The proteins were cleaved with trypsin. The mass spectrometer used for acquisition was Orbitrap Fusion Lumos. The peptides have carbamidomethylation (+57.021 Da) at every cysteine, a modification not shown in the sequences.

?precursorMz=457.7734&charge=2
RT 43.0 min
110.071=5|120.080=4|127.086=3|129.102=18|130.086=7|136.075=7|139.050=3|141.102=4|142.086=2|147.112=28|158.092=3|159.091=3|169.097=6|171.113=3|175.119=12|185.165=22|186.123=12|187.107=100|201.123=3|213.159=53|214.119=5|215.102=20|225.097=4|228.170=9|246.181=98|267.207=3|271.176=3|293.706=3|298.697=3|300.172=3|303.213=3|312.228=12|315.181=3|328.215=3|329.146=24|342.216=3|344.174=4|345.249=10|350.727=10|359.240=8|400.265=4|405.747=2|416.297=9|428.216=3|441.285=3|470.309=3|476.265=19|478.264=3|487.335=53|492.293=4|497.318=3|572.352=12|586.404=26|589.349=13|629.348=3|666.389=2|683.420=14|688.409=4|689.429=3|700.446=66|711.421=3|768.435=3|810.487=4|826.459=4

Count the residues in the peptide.
Residues: 8.

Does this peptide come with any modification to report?
Nope.

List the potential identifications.
DVNVALRK [99%]

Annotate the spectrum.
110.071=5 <?>|120.080=4 <?>|127.086=3 <?>|129.102=18 <y(1)-H2O>|130.086=7 <y(1)-NH3>|136.075=7 <?>|139.050=3 <?>|141.102=4 <?>|142.086=2 <?>|147.112=28 <y(1)>|158.092=3 <?>|159.091=3 <?>|169.097=6 <?>|171.113=3 <int VA>|175.119=12 <?>|185.165=22 <?>|186.123=12 <int VN-CO>|187.107=100 <a(2)>|201.123=3 <?>|213.159=53 <?>|214.119=5 <int VN>|215.102=20 <b(2)>|225.097=4 <?>|228.170=9 <?>|246.181=98 <?>|267.207=3 <?>|271.176=3 <?>|293.706=3 <y(5)++>|298.697=3 <?>|300.172=3 <?>|303.213=3 <y(2)>|312.228=12 <?>|315.181=3 <?>|328.215=3 <?>|329.146=24 <b(3)>|342.216=3 <y(6)-NH3++>|344.174=4 <?>|345.249=10 <?>|350.727=10 <y(6)++>|359.240=8 <?>|400.265=4 <y(7)++>|405.747=2 <?>|416.297=9 <y(3)>|428.216=3 <b(4)>|441.285=3 <?>|470.309=3 <y(4)-NH3>|476.265=19 <?>|478.264=3 <?>|487.335=53 <y(4)>|492.293=4 <?>|497.318=3 <?>|572.352=12 <?>|586.404=26 <y(5)>|589.349=13 <?>|629.348=3 <?>|666.389=2 <?>|683.420=14 <y(6)-NH3>|688.409=4 <?>|689.429=3 <?>|700.446=66 <y(6)>|711.421=3 <?>|768.435=3 <b(7)>|810.487=4 <?>|826.459=4 <?>

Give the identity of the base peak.
m/z 187.107 is identified as a(2), representing the first 2 residues (DV), charge 1+, minus CO.

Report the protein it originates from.
Retinol-binding protein 1 (RBP1, P09455), residues 25 to 32.

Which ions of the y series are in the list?
y1, y2, y3, y4, y5, y6 and y7.